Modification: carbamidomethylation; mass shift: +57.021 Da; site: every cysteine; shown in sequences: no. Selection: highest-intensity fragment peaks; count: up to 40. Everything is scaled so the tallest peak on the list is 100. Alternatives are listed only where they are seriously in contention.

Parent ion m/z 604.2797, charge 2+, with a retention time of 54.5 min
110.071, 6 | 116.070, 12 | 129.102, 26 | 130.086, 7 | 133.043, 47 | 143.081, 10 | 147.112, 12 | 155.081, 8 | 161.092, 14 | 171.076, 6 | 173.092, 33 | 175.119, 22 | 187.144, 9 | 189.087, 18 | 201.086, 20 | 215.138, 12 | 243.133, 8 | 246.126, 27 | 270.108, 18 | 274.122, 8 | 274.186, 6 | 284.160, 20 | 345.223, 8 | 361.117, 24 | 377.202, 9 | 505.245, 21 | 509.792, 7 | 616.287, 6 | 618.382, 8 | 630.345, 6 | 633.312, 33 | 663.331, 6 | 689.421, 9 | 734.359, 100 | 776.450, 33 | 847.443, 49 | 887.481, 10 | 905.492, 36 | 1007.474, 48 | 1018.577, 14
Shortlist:
#1 AECLTQCAVR: 99%
Mods: only the fixed ones
Molecular formula: C47H82N16O17S2
Monoisotopic mass: 1206.5485 Da
Intensity explained: 58%
Bond coverage: 7 of 9
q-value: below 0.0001
Protein: Prolyl 3-hydroxylase 3 (P3h3, Q8CG70)
Position in protein: 120-129
Taxon: Mus musculus
Neutral mass: 1206.545 Da
Order not fixed by the main ion series: A1-E2, Q6-C7
Explained peaks:
- 734.36: y6
- 847.44: y7
- 1007.47: y8
- 133.04: Imm-C(cam)
- 633.31: y5
- 173.09: a2
- 246.13: int. CL-CO
- 361.12: b3
- 175.12: y1
- 201.09: b2
- 215.14: int. LT
- 187.14: int. LT-CO
- 274.12: int. CL
- 345.22: y3
- 616.29: y5-NH3
- 274.19: y2
Probably mixed in: STIESALKTEK (2+, m/z 603.83): y1 147.11, b2 189.09, y3 377.20, y5 618.38, y6 689.42, y7 776.45, y8 905.49, y9 1018.58

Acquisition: This sample is of Mus musculus origin. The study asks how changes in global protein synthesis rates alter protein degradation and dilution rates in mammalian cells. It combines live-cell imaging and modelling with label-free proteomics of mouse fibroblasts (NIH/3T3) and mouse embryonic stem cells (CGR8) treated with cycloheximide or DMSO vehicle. Proteins were digested with trypsin. Fragmentation by HCD; spectra measured on Orbitrap Exploris 480.